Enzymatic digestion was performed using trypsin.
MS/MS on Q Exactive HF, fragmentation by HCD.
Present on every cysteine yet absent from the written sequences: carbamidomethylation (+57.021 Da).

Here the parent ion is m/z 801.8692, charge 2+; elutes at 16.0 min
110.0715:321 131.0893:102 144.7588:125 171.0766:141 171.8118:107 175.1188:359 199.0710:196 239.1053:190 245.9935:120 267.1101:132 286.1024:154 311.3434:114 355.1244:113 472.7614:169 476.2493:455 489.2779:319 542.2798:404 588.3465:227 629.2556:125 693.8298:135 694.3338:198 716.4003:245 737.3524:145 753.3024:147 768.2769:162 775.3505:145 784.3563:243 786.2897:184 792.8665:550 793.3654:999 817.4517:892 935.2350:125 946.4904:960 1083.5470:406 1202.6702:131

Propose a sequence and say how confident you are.
ESSSEHETQVSNIR
ID confidence: secure, 99%

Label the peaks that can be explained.
175.1188 is y1, 489.2779 is y4, 588.3465 is y5, 716.4003 is y6, 817.4517 is y7, 946.4904 is y8, 1083.5470 is y9, 542.2798 is y9^2, 693.8298 is y12^2, 737.3524 is y13^2, 786.2897 is b7, 199.0710 is b2-H2O, 286.1024 is b3-H2O, 768.2769 is b7-H2O, 792.8665 is precursor-H2O^2, 267.1101 is internal EH, 110.0715 is Imm-H, 694.3338 is y12^2 13C, 793.3654 is precursor-H2O^2 13C

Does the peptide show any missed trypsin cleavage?
No missed cleavages.

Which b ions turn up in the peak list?
b7.